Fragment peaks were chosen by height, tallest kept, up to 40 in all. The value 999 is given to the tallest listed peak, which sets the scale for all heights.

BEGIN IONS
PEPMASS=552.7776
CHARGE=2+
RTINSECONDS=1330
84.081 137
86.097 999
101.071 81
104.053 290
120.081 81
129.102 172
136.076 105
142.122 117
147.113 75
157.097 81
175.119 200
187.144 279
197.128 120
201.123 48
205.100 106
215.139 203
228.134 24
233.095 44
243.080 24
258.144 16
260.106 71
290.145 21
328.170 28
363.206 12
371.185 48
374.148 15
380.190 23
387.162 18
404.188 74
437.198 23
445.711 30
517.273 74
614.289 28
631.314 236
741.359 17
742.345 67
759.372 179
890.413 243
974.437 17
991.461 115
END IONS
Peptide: ITMQNLNDR
ID confidence: moderate, 70%
Competing matches: LTMQNLNDR (very weak, 25%)
Leucine and isoleucine cannot be told apart here.
Neutral mass: 1103.541 Da
Marked peaks (first sequence): 86.097 Imm-L/I | 101.071 Imm-Q | 104.053 Imm-M | 175.119 y_1 | 187.144 a_2 | 197.128 b_2-H2O | 205.100 int(TM-CO) | 215.139 b_2 | 228.134 int(NL) | 233.095 int(TM) | 260.106 int(MQ) | 290.145 y_2 | 328.170 b_3-H2O | 371.185 y_6-H2O(2+) | 374.148 int(MQN) | 380.190 y_6(2+) | 387.162 y_3-NH3 | 404.188 y_3 | 437.198 y_7-NH3(2+) | 445.711 y_7(2+) | 517.273 y_4 | 614.289 y_5-NH3 | 631.314 y_5 | 741.359 y_6-H2O | 742.345 y_6-NH3 | 759.372 y_6 | 890.413 y_7 | 974.437 y_8-NH3 | 991.461 y_8

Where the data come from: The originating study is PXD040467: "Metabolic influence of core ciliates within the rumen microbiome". Sample: Bos taurus. Experimental condition: material: rumen fluid; extract: SDS lysate, in-gel tryptic digest. For digestion, trypsin was used. The measurements were made on Q Exactive HF.